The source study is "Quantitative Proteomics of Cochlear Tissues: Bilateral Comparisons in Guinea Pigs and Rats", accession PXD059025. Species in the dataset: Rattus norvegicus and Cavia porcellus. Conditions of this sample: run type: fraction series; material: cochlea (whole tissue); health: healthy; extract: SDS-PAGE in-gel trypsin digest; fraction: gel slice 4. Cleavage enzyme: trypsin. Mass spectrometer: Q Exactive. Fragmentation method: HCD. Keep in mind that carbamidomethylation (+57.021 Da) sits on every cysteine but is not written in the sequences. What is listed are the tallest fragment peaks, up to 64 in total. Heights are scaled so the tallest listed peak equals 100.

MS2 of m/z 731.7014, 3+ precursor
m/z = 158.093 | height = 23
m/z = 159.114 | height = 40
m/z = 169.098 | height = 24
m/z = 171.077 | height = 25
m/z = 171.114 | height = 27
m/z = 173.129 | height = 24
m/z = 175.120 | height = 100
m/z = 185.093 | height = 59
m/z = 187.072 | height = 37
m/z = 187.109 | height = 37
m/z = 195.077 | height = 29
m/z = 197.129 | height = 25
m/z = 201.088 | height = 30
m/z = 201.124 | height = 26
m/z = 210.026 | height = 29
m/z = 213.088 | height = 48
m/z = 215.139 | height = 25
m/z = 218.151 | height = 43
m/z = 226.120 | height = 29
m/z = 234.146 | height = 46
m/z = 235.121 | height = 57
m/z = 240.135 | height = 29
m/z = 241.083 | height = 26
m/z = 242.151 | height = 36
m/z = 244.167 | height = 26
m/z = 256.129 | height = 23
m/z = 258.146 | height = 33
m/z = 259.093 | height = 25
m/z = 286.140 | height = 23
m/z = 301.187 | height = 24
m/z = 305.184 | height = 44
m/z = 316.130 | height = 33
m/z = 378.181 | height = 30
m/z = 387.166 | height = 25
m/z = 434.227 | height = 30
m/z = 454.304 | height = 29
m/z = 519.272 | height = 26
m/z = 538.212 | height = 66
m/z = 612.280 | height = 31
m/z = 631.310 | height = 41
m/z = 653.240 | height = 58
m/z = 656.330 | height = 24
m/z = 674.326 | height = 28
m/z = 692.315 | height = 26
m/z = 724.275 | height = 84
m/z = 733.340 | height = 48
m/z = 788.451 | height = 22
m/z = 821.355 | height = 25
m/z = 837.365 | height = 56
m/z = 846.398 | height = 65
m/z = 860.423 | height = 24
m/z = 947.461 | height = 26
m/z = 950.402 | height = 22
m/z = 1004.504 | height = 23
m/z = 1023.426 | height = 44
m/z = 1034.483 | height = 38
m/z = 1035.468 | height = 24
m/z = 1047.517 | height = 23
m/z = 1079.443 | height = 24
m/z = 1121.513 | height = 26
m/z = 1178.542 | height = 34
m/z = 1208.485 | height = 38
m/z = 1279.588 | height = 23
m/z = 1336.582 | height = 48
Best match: VSSTGLALKKEEEEEEEASK - 0.99
Formula: C91H153N23O39
Calculated mass: 2192.0696 Da
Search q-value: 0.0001
Organism: Cavia porcellus
Neutral mass: 2192.082 Da
Stretches of unproven order: S3-K9, S19-K20
Peak labels: [(234.146, "y2"), (305.184, "y3"), (434.227, "y4"), (692.315, "y6"), (821.355, "y7"), (950.402, "y8"), (1079.443, "y9"), (1208.485, "y10"), (1336.582, "y11"), (1047.517, "y19^2"), (187.109, "b2"), (169.098, "b2-18"), (256.129, "b3-18"), (159.114, "a2"), (242.151, "int GLA")]